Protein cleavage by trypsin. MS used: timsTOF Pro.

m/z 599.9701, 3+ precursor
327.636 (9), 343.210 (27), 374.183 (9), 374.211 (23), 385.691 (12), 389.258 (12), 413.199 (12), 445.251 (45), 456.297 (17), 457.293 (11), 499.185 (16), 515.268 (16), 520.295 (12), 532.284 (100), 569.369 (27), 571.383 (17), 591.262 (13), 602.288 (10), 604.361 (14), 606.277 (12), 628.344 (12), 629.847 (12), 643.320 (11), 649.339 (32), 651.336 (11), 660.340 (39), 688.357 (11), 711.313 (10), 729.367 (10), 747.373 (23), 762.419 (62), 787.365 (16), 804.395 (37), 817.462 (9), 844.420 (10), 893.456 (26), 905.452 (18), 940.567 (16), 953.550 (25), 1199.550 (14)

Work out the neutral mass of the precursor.
It is 1796.888 Da, since (m/z − 1.00728) × 3 gives that value.

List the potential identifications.
KLFMELMTGSQSAAQR
Match confidence: confident

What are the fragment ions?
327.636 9 unassigned
343.210 27 unassigned
374.183 9 unassigned
374.211 23 y3+
385.691 12 unassigned
389.258 12 b3+
413.199 12 unassigned
445.251 45 y4+
456.297 17 unassigned
457.293 11 unassigned
499.185 16 unassigned
515.268 16 unassigned
520.295 12 b4+
532.284 100 y5+
569.369 27 unassigned
571.383 17 unassigned
591.262 13 unassigned
602.288 10 unassigned
604.361 14 unassigned
606.277 12 unassigned
628.344 12 unassigned
629.847 12 unassigned
643.320 11 y6-NH3+
649.339 32 b5+
651.336 11 unassigned
660.340 39 y6+
688.357 11 unassigned
711.313 10 unassigned
729.367 10 y7-H2O+
747.373 23 y7+
762.419 62 b6+
787.365 16 y8-NH3+
804.395 37 y8+
817.462 9 unassigned
844.420 10 unassigned
893.456 26 b7+
905.452 18 y9+
940.567 16 unassigned
953.550 25 unassigned
1199.550 14 unassigned